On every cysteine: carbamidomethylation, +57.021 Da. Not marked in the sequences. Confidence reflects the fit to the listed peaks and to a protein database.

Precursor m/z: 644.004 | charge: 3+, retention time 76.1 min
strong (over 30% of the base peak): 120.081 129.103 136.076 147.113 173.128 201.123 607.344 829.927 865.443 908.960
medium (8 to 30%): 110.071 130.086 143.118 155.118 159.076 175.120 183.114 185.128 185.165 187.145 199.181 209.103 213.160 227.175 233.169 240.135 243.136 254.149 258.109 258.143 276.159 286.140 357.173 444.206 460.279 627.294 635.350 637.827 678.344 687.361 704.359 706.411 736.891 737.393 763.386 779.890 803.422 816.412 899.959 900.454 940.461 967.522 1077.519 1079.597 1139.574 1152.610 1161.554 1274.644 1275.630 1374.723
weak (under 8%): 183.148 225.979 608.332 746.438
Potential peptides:
1. LSAGEVVIGDGGFVFALEK and a sodium ion in place of a proton (+21.982 Da), position not fixed by the fragments, probability 0.90
Observed mass: 1928.990 Da
Annotation: immonium F 120.081 | y1-H2O 129.103 | y1-NH3 130.086 | y1 147.113 | internal-SA 159.076 | a2 173.128 | b2-H2O 183.114 | internal-AL 185.128 | internal-VI-CO 185.165 | b2 201.123 | internal-VI 213.160 | b3-H2O 254.149 | internal-AGE 258.109 | y2-H2O 258.143 | y2 276.159 | internal-GEV 286.140 | y4 460.279 | y5 607.344 | y12++ 637.827 | y13-H2O++ 678.344 | y13++ 687.361 | y6 706.411 | y14++ 736.891 | y14++ M+1 737.393 | y16++ 829.927 | y17++ 865.443 | y18-H2O++ 899.959 | y18-NH3++ 900.454 | y18++ 908.960 | y9 967.522 | b12 1077.519 | y11 1161.554 | y12 1274.644

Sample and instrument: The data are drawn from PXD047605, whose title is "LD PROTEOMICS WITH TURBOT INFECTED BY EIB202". Derived from Scophthalmus maximus. Sample conditions: material: liver lipid droplets; time: 48 hours post-injection; treatment: PBS injection (control). Protease: trypsin. Mass spectrometer Q Exactive HF, fragmentation HCD.